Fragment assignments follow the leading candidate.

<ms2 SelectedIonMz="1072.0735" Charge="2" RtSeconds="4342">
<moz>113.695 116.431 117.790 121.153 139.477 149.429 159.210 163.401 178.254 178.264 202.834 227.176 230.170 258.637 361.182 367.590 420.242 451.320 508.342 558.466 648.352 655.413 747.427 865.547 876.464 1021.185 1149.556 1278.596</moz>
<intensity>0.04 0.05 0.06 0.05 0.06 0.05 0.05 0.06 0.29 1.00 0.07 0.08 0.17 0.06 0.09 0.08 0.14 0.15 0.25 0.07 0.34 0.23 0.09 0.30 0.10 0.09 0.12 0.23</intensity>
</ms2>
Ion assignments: 451.320 -> y1+; 508.342 -> y2+; 655.413 -> y3+; 865.547 -> y5+; 420.242 -> b1+; 648.352 -> b3+; 747.427 -> b4+; 876.464 -> b5+; 1149.556 -> b8+; 1278.596 -> b9+
Possible identities:
1) [TMTpro]-DLDVEGTDEPIFGK[TMTpro]	0.99
PTMs: a TMTpro tag on the N-terminus and a TMTpro tag on K14
Molecular formula: C83[13C]14H153N17[15N]4O32
Calculated mass: 2142.1342 Da
Error: -0.8 ppm
Share of listed intensity explained: 45%
Bond coverage: 9 of 13
Order not shown by the fragments: L2-D3, G6-D8, P10-I11

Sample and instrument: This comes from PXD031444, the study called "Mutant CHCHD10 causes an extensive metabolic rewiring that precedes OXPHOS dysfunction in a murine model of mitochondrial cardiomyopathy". The sample material stems from Mus musculus. Experimental condition: material: heart. Cleavage enzyme: trypsin. Acquired on Orbitrap Fusion Lumos with HCD.